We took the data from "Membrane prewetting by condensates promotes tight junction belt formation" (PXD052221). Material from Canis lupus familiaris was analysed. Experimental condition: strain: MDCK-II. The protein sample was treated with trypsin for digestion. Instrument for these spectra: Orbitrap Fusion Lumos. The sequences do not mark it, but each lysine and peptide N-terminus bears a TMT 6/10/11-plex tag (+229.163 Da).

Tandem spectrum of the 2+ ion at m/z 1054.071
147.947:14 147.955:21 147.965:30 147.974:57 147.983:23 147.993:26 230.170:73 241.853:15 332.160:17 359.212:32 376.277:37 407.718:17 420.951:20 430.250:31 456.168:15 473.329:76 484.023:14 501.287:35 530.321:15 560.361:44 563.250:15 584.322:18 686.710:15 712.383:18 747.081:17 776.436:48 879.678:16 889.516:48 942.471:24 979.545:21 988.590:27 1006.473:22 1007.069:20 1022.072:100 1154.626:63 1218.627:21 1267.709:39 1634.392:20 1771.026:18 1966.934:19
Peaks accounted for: y1 +K = 376.277, y2 +P = 473.329, y3 +S = 560.361, y5 +SE = 776.436, y6 +I = 889.516, y7 +V = 988.590, b1 +E = 359.212, b2 +A = 430.250, b3 +A = 501.287, b7 = 1006.473, b9 +LV = 1218.627, b4-CH4SO = 584.322, b5-CH4SO = 712.383, b7-CH4SO = 942.471, b9-CH4SO = 1154.626, b10-CH4SO = 1267.709, prec-CH4SO^2 = 1022.072, cleaved tag = 230.170
Candidate: EAAM(+15.99)QTELVISESPK (confidence 99%)
Chemical formula: C85[13C]8H157N19[15N]2O31S
Matched intensity: 63%
Bonds covered: 10 of 14
Observed mass: 2106.127 Da